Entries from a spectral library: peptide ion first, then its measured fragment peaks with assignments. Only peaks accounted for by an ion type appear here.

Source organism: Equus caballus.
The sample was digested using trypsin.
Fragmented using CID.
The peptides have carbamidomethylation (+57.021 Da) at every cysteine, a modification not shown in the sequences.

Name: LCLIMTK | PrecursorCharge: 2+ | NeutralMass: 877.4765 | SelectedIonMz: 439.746
m/z abundance assignment
86.0964 100 immonium L/I
129.1008 3 y1-H2O
133.0434 3 immonium C(cam)
147.1146 10 y1
246.1284 8 a2
248.1615 5 y2
274.1221 38 b2
379.1980 7 y3
383.2028 6 y6++
387.2073 4 b3
459.2641 2 int LIMT
492.2825 13 y4
605.3708 33 y5
732.3771 2 b6
748.3833 2 y6-NH3
765.4013 25 y6
Match confidence: high

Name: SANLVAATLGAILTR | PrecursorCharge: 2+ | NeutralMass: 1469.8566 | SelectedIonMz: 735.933
m/z abundance assignment
87.0553 8 immonium N
159.0767 3 b2
228.1327 9 int NL
273.1188 8 b3
276.1665 2 y2
358.2090 5 a4
368.1949 8 b4-H2O
386.2030 13 b4
398.2416 2 int ANLV
457.2755 5 a5
467.2666 3 b5-H2O
468.2459 4 b5-NH3
485.2790 5 b5
502.3309 3 y4
610.3174 3 b7-NH3
613.3641 100 y6-NH3
630.3973 14 y6
647.8945 2 y13-H2O++
743.4762 6 y7
841.4746 3 b9
844.5190 5 y8
915.5629 10 y9
986.6041 12 y10
1085.6649 8 y11
Match confidence: fairly high